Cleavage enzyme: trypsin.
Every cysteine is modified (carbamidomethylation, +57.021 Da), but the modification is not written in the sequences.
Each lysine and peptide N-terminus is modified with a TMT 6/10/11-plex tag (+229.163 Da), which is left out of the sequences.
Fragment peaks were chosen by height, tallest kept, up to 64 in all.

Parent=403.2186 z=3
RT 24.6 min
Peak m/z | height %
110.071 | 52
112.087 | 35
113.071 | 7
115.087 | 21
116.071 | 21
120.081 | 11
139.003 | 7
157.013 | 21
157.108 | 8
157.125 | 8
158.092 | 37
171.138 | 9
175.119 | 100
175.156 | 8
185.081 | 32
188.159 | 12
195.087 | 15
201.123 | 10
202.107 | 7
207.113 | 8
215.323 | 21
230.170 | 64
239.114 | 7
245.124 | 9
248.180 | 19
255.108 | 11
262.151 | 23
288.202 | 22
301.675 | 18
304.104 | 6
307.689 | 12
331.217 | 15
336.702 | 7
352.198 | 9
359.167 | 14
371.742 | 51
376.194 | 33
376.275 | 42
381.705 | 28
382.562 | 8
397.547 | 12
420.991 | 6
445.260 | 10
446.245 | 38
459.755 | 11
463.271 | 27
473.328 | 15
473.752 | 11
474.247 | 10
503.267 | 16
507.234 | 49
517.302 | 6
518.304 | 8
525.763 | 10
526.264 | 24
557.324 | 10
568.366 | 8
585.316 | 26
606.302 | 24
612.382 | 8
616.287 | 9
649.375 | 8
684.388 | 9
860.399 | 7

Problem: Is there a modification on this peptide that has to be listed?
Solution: None to report.

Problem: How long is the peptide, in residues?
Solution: The peptide has 8 residues.

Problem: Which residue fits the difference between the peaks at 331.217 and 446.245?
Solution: Spacing 115.028 -> aspartate (D), residue mass 115.027.

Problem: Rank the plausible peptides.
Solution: TDRVMNSR
Assignment confidence: 0.99
Next best: none in contention

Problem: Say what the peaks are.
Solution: y1 = 175.119, y2 = 262.151, y3 = 376.194, y4 = 507.234, y5 = 606.302, y6++ = 381.705, b1 = 331.217, b2 = 446.245, b3++ = 301.675, b6++ = 473.752, y1-H2O = 157.108, y1-NH3 = 158.092, y2-NH3 = 245.124, y3-NH3 = 359.167, y7-NH3 = 860.399, b3-NH3 = 585.316, b4-NH3 = 684.388, parent-NH3+++ = 397.547, immonium R-NH3 = 112.087, intact tag = 230.170